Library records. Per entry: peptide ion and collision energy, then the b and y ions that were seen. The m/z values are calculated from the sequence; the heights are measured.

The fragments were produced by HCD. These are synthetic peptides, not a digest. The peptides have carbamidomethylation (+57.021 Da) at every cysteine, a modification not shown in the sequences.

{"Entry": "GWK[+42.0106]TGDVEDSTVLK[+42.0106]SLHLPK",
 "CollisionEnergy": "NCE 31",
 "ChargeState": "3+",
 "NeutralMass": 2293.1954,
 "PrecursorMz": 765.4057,
 "MZ": [244.166, 941.002, 414.214, 977.614, 244.108, 694.425, 890.478, 864.530, 1379.789, 1076.683, 357.250, 1026.055, 1508.832, 147.113, 494.309, 1264.762, 1177.730, 804.454, 515.261, 690.398, 607.393],
 "abundance": [100.00, 77.00, 60.01, 60.01, 58.98, 48.00, 46.00, 45.00, 31.01, 30.00, 27.00, 27.00, 26.00, 22.00, 22.00, 20.00, 11.00, 9.00, 8.00, 7.00, 6.00],
 "label": ["y(2)", "y(17)^2", "b(3)", "y(8)", "b(2)", "y(6)", "y(16)^2", "y(7)", "y(12)", "y(9)", "y(3)", "y(18)^2", "y(13)", "y(1)", "y(4)", "y(11)", "y(10)", "y(14)^2", "b(4)", "y(12)^2", "y(5)"]}

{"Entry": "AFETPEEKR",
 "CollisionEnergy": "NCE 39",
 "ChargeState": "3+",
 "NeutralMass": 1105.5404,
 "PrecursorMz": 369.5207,
 "MZ": [658.352, 561.299, 175.119, 303.214, 329.680, 432.257, 219.113, 759.400, 888.442],
 "abundance": [100.00, 91.99, 85.01, 79.00, 66.99, 56.01, 7.00, 7.00, 5.00],
 "label": ["y(5)", "y(4)", "y(1)", "y(2)", "y(5)^2", "y(3)", "b(2)", "y(6)", "y(7)"]}

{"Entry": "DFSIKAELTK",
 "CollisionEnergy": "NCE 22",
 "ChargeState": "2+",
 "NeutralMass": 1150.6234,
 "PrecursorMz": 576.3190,
 "MZ": [518.805, 445.271, 689.419, 561.324, 889.535, 147.113, 350.135, 263.103, 361.245, 248.160, 791.393, 802.503, 1005.525, 904.477, 490.287, 463.219, 662.351, 401.755, 591.314],
 "abundance": [100.00, 50.00, 26.00, 21.00, 18.01, 17.00, 16.00, 15.00, 13.00, 10.00, 8.00, 8.00, 8.00, 7.00, 4.00, 3.00, 3.00, 2.00, 1.00],
 "label": ["y(9)^2", "y(8)^2", "y(6)", "y(5)", "y(8)", "y(1)", "b(3)", "b(2)", "y(3)", "y(2)", "b(7)", "y(7)", "b(9)", "b(8)", "y(4)", "b(4)", "b(6)", "y(7)^2", "b(5)"]}

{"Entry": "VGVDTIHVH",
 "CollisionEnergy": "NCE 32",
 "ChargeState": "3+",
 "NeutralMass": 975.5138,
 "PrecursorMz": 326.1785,
 "MZ": [156.077, 392.204, 157.097, 255.145, 721.363, 439.230, 505.288, 606.336, 361.185, 196.606, 253.148, 303.672, 371.193, 410.719],
 "abundance": [100.00, 64.01, 58.98, 49.00, 45.00, 32.01, 20.00, 20.00, 8.00, 5.00, 5.00, 5.00, 2.00, 1.00],
 "label": ["y(1)", "y(3)", "b(2)", "y(2)", "y(6)", "y(8)^2", "y(4)", "y(5)", "y(6)^2", "y(3)^2", "y(4)^2", "y(5)^2", "b(4)", "y(7)^2"]}

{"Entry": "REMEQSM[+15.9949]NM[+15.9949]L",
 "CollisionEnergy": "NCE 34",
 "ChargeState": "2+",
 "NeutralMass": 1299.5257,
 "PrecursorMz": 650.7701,
 "MZ": [674.293, 546.234, 908.360, 1022.403, 761.325, 585.223, 279.137, 417.191, 393.180, 511.705, 286.151, 1169.438, 381.166, 337.650, 540.216, 627.248, 132.102, 454.684],
 "abundance": [100.00, 62.99, 62.99, 58.01, 50.98, 28.00, 25.00, 23.00, 17.00, 16.00, 9.00, 7.00, 5.00, 4.00, 4.00, 4.00, 3.00, 3.00],
 "label": ["b(5)", "b(4)", "b(7)", "b(8)", "b(6)", "b(9)^2", "y(2)", "b(3)", "y(3)", "b(8)^2", "b(2)", "b(9)", "b(6)^2", "b(5)^2", "y(4)", "y(5)", "y(1)", "b(7)^2"]}

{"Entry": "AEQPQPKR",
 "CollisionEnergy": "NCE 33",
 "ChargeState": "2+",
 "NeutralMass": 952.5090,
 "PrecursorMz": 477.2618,
 "MZ": [625.378, 400.267, 201.087, 753.437, 313.193, 175.119, 329.146, 528.325, 441.743, 377.222, 882.479],
 "abundance": [100.00, 18.99, 17.00, 12.00, 10.00, 9.00, 6.00, 5.00, 2.00, 1.00, 1.00],
 "label": ["y(5)", "y(3)", "b(2)", "y(6)", "y(5)^2", "y(1)", "b(3)", "y(4)", "y(7)^2", "y(6)^2", "y(7)"]}

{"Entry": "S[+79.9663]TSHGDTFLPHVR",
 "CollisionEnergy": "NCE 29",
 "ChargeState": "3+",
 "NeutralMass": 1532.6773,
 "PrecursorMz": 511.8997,
 "MZ": [508.299, 254.653, 411.246, 913.309, 621.383, 766.240, 589.807, 274.187, 311.195, 175.119, 206.127, 768.452, 1026.393, 435.253, 521.277, 665.193],
 "abundance": [100.00, 35.01, 10.00, 10.00, 8.00, 6.00, 5.00, 4.00, 4.00, 3.00, 3.00, 2.00, 2.00, 1.00, 1.00, 1.00],
 "label": ["y(4)", "y(4)^2", "y(3)", "b(8)", "y(5)", "b(7)", "y(10)^2", "y(2)", "y(5)^2", "y(1)", "y(3)^2", "y(6)", "b(9)", "y(7)^2", "y(9)^2", "b(6)"]}

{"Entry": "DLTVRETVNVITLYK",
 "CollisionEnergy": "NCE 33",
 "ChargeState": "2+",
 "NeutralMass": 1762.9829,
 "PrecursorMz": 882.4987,
 "MZ": [310.176, 1028.537, 1127.605, 564.306, 524.308, 514.772, 671.372, 147.113, 1240.690, 423.260, 1341.737, 1454.821, 824.985, 914.494, 330.166, 637.392, 815.426, 229.118, 585.336, 1617.885, 620.848, 714.378, 850.503, 457.751],
 "abundance": [100.00, 79.98, 77.00, 66.02, 54.98, 50.00, 43.99, 42.99, 42.99, 37.99, 32.01, 28.00, 26.00, 25.00, 17.00, 13.00, 13.00, 11.00, 10.00, 8.00, 7.00, 7.00, 3.00, 2.00],
 "label": ["y(2)", "b(9)", "b(10)", "b(10)^2", "y(4)", "b(9)^2", "b(12)^2", "y(1)", "b(11)", "y(3)", "b(12)", "b(13)", "y(14)^2", "b(8)", "b(3)", "y(5)", "b(7)", "b(2)", "b(5)", "b(14)", "b(11)^2", "b(6)", "y(7)", "b(8)^2"]}

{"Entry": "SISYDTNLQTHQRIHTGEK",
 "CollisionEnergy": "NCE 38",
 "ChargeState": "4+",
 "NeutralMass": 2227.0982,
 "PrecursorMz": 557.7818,
 "MZ": [889.451, 434.225, 201.123, 147.113, 831.937, 724.392, 571.283, 667.850, 333.177, 553.281, 603.821, 781.413, 1206.634, 840.469, 1105.586, 484.767, 968.527, 684.367, 894.420, 288.155, 714.363, 420.738],
 "abundance": [100.00, 93.02, 85.01, 83.98, 64.01, 60.99, 58.98, 45.00, 38.99, 37.99, 37.99, 35.01, 32.01, 30.00, 29.00, 20.00, 18.01, 16.00, 15.00, 14.00, 14.00, 12.00],
 "label": ["y(15)^2", "y(4)", "b(2)", "y(1)", "y(14)^2", "y(12)^2", "y(5)", "y(11)^2", "y(3)", "b(14)^3", "y(10)^2", "y(13)^2", "y(10)", "y(7)", "y(9)", "y(8)^2", "y(8)", "y(6)", "b(8)", "b(3)", "y(18)^3", "y(7)^2"]}

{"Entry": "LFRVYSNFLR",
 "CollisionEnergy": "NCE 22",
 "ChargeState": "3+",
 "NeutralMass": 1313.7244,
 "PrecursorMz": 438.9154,
 "MZ": [601.327, 527.793, 435.271, 636.346, 549.314, 288.203, 679.393, 880.468, 766.425, 340.200, 516.329, 175.119, 383.716, 218.139, 318.677, 440.737, 261.160, 275.161, 417.261, 799.410, 258.668, 514.272, 209.134, 400.208],
 "abundance": [100.00, 35.01, 30.00, 27.00, 23.00, 18.99, 9.00, 9.00, 8.00, 6.00, 6.00, 5.00, 5.00, 4.00, 4.00, 4.00, 3.00, 3.00, 3.00, 3.00, 2.00, 2.00, 1.00, 1.00],
 "label": ["y(9)^2", "y(8)^2", "y(3)", "y(5)", "y(4)", "y(2)", "b(5)", "b(7)", "b(6)", "b(5)^2", "b(4)", "y(1)", "b(6)^2", "y(3)^2", "y(5)^2", "b(7)^2", "b(2)", "y(4)^2", "b(3)", "y(6)", "b(4)^2", "b(8)^2", "b(3)^2", "y(6)^2"]}

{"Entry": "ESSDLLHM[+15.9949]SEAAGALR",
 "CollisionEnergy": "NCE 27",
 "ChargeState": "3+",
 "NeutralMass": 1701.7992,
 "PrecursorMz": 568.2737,
 "MZ": [416.262, 558.336, 487.299, 743.870, 529.756, 586.298, 700.354, 642.840, 787.386, 774.410, 921.446, 687.378, 217.082, 244.153, 359.240, 279.672, 175.119, 532.225, 288.203, 1058.505, 465.205],
 "abundance": [100.00, 87.01, 77.98, 68.99, 56.01, 56.01, 27.00, 25.00, 23.00, 15.00, 14.00, 13.00, 11.00, 9.00, 9.00, 7.00, 6.00, 6.00, 5.00, 4.00, 2.00],
 "label": ["y(4)", "y(6)", "y(5)", "y(14)^2", "y(10)^2", "y(11)^2", "y(13)^2", "y(12)^2", "y(15)^2", "y(8)", "y(9)", "y(7)", "b(2)", "y(5)^2", "y(3)", "y(6)^2", "y(1)", "b(5)", "y(2)", "y(10)", "b(8)^2"]}

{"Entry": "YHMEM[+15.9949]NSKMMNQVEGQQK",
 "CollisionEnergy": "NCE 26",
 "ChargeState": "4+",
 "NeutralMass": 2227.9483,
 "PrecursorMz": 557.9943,
 "MZ": [589.294, 771.304, 460.251, 688.362, 707.275, 514.538, 471.852, 650.253, 301.130, 584.733, 275.171, 561.213, 147.113, 344.685, 354.628, 432.170, 455.165, 547.561, 820.838],
 "abundance": [100.00, 39.58, 28.12, 22.91, 21.88, 12.50, 10.42, 8.33, 7.29, 7.29, 4.17, 4.17, 3.12, 2.08, 2.08, 2.08, 2.08, 2.08, 1.04],
 "label": ["y(5)", "b(12)^2", "y(4)", "y(6)", "b(11)^2", "b(12)^3", "b(11)^3", "b(10)^2", "b(2)", "b(9)^2", "y(2)", "b(4)", "y(1)", "y(6)^2", "b(5)^2", "b(3)", "b(7)^2", "b(13)^3", "b(13)^2"]}

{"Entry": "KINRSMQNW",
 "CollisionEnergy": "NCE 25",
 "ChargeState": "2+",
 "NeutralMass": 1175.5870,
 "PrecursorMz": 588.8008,
 "MZ": [486.756, 858.461, 935.415, 1048.499, 319.140, 972.504, 429.734, 730.403, 205.097, 512.330, 242.186, 821.372, 447.199],
 "abundance": [100.00, 64.01, 60.01, 52.98, 33.01, 31.01, 22.00, 22.00, 21.00, 11.00, 8.00, 8.00, 7.00],
 "label": ["b(8)^2", "b(7)", "y(7)", "y(8)", "y(2)", "b(8)", "b(7)^2", "b(6)", "y(1)", "b(4)", "b(2)", "y(6)", "y(3)"]}

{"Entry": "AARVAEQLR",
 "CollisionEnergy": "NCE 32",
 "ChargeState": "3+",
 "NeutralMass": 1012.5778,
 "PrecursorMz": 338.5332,
 "MZ": [175.119, 288.203, 299.183, 471.778, 398.251, 469.288, 416.262, 545.304, 616.341, 436.259, 715.410, 598.331, 143.081],
 "abundance": [100.00, 29.00, 26.00, 24.00, 22.00, 22.00, 20.00, 15.00, 9.00, 8.00, 8.00, 7.00, 5.00],
 "label": ["y(1)", "y(2)", "b(3)", "y(8)^2", "b(4)", "b(5)", "y(3)", "y(4)", "y(5)", "y(7)^2", "y(6)", "b(6)", "b(2)"]}